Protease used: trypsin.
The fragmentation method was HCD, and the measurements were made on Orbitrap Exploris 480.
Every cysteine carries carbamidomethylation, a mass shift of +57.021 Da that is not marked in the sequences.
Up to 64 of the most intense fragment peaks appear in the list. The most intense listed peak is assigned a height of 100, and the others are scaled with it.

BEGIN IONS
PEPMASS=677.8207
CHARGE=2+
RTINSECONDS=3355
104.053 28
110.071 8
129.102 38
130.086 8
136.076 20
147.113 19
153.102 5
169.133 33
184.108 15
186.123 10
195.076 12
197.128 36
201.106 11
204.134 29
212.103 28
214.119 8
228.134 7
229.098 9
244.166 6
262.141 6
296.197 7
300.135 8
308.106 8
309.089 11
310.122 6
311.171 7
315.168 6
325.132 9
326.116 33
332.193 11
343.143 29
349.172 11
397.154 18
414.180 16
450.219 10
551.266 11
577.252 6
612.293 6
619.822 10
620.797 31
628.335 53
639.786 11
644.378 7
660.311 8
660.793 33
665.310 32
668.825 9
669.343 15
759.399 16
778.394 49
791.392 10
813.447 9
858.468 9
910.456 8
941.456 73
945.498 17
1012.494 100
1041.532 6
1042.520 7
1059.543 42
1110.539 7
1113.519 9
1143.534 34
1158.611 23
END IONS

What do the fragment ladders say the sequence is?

The neutral mass is 1353.627 Da for the 2+ precursor at m/z 677.8207.

y series, C-terminal residue first, counted from water plus a proton (19.018):
y1 147.113: +128.095 = K
y2 262.141: +115.028 = D
y3 349.172: +87.031 = S
y4 450.219: +101.047 = T
y5 551.266: +101.047 = T
y6 665.310: +114.044 = N
y7 778.394: +113.084 = L/I
y8 941.456: +163.062 = Y
y9 1012.494: +71.038 = A
y10 1143.534: +131.040 = M
Intact peptide (MH+) less the final y ion: 211.10 = a gap consistent with N + P

Series: b; read from: N-terminus; start: a proton (1.007):
b2 212.103: +211.096 = a gap consistent with N + P
b3 343.143: +131.040 = M
b4 414.180: +71.037 = A

That gives <gap 211.096>MAYLNTTSDK; these steps do not settle the rest. Any L could be I.

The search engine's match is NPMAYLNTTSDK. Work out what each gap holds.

Gap 211.096 -> NP (211.096)
Peptide mass: 1353.623 Da (calculated).

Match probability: 0.99
Labelled peaks: imm. M at 104.053, y1-H2O at 129.102, y1-NH3 at 130.086, imm. Y at 136.076, y1 at 147.113, a2 at 184.108, b2-NH3 at 195.076, b2 at 212.103, LN internal at 228.134, y2 at 262.141, PMA internal at 300.135, b3-H2O at 325.132, b3-NH3 at 326.116, b3 at 343.143, y3 at 349.172, b4-NH3 at 397.154, b4 at 414.180, y4 at 450.219, y5 at 551.266, y11++ at 620.797, y6 at 665.310, y7 at 778.394, y8 at 941.456, y9 at 1012.494, y10 at 1143.534
Likely also present: VPVNSVDQALQGK/2 at m/z 677.87, with b2 at 197.128, y2 at 204.134, b3 at 296.197, y3 at 332.193, y7 at 759.399, y8 at 858.468, b9 at 910.456, y9 at 945.498, y10 at 1059.543, y11 at 1158.611